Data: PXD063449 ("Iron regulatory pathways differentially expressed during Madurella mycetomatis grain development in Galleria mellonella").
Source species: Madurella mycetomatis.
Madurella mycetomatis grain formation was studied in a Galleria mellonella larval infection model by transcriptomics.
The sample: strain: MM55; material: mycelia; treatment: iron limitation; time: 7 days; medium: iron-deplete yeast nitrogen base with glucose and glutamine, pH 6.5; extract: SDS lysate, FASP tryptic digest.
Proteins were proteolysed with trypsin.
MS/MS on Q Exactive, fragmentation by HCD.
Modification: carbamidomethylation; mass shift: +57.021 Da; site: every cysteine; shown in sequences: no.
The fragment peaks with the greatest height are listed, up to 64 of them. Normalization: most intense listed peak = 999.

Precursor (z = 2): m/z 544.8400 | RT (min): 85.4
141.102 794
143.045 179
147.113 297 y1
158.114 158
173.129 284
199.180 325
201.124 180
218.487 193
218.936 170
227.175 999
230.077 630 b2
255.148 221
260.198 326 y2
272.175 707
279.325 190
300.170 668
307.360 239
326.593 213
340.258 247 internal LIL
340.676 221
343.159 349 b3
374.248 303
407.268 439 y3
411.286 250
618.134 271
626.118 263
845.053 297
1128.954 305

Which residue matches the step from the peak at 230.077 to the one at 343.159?
Observed difference: 113.082. Matching residue: leucine or isoleucine (L/I). Residue mass: 113.084.

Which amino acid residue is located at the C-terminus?
It is lysine (K).

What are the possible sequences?
NDLILLFLK (secure, 98%)

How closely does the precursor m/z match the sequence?
The mass error is +1.2 ppm, as the calculated m/z is 544.8393.

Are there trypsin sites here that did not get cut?
Missed cleavages: none.

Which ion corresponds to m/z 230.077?
m/z 230.077, ion b2, the first 2 residues (ND), charge 1+.

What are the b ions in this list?
b2 and b3.